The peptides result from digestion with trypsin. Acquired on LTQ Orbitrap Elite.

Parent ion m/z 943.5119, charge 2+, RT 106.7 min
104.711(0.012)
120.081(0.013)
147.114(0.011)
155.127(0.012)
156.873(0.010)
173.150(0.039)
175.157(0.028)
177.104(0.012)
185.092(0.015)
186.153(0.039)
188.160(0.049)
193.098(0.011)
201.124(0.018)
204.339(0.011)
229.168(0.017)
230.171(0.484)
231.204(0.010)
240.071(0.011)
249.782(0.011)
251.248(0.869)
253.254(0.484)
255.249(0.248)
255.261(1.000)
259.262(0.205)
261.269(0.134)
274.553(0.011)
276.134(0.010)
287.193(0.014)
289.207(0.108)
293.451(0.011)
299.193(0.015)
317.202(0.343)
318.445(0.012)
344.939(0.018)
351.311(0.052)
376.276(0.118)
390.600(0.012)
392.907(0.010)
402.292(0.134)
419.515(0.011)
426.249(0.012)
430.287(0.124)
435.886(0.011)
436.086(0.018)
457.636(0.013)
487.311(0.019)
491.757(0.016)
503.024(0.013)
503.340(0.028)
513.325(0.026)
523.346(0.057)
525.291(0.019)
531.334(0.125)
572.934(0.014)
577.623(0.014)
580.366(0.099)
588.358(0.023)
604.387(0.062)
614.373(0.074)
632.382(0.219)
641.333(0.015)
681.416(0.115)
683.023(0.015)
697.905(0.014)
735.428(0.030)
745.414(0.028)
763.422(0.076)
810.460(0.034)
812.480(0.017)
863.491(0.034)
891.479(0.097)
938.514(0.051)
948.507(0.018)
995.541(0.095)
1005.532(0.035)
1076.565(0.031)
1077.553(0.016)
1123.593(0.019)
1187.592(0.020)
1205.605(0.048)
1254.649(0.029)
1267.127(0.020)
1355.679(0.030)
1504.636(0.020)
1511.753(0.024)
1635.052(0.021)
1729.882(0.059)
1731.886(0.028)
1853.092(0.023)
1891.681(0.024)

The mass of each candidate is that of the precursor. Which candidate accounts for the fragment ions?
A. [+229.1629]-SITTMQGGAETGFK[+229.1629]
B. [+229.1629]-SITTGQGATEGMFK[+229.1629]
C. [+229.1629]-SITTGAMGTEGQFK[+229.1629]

A, that is, [+229.1629]-SITTMQGGAETGFK[+229.1629]. Number of matched b and y ions: 20 for A, 8 for B and 12 for C.

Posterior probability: 99%
Ion assignments: 230.171 whole tag, 317.202 b1, 632.382 b4, 402.292 a2, 531.334 b3, 430.287 b2, 376.276 y1, 681.416 y4, 289.207 a1, 580.366 y3, 891.479 b6, 995.541 y8, 763.422 b5, 614.373 b4-H2O, 604.387 a4, 523.346 y2, 938.514 y7, 1205.605 b10, 1005.532 b8, 810.460 y5, 863.491 y6-H2O, 1076.565 b9, 735.428 a5, 1355.679 y11, 1254.649 y10, 745.414 b5-H2O, 503.340 a3, 513.325 b3-H2O, 1187.592 b10-H2O, 1123.593 y9, 948.507 b7, 120.081 immonium F